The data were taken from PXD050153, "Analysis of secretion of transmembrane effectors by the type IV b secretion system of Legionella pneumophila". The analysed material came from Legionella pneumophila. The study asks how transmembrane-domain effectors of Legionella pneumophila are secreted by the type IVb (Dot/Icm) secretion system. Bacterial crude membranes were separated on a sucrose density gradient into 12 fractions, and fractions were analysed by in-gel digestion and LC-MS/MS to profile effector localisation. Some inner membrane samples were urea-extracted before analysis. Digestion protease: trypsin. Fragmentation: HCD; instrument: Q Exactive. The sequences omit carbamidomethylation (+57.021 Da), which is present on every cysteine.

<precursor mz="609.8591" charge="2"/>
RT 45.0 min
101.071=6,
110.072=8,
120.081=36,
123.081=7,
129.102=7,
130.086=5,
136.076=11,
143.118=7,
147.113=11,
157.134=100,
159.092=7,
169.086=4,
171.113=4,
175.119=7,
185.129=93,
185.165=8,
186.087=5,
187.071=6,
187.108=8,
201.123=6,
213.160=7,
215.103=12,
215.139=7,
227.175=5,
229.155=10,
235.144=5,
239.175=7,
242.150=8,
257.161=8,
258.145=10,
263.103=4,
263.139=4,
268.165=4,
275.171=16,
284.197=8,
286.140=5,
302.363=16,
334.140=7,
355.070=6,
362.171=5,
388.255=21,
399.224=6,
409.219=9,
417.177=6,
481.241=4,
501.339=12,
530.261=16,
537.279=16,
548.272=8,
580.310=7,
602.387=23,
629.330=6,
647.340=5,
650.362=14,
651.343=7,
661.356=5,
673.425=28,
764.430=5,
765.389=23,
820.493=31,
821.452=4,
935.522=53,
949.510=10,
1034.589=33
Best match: ALVDFATLIQK - near certain, 99%
Calculated mass: 1217.7020 Da
Mass error: +1.4 ppm
Explained intensity: 68%
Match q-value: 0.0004
Termini: one end was not made by the enzyme
Residues the ladder does not order: A1-L2
Labelled peaks:
147.113  y1 +K
275.171  y2 +Q
388.255  y3 +I
501.339  y4 +L
602.387  y5 +T
673.425  y6 +A
820.493  y7 +F
935.522  y8 +D
1034.589  y9 +V
185.129  b2 +AL
284.197  b3 +V
399.224  b4 +D
129.102  y1-18
130.086  y1-17
257.161  y2-18
258.145  y2-17
157.134  a2
185.165  int(LV-28)
187.108  int(VD-28)
213.160  int(LV)
215.103  int(VD)
215.139  int(TL)
227.175  int(LI)
242.150  int(IQ)
263.103  int(DF)
334.140  int(DFA)
362.171  int(VDF)
101.071  immonium Q
120.081  immonium F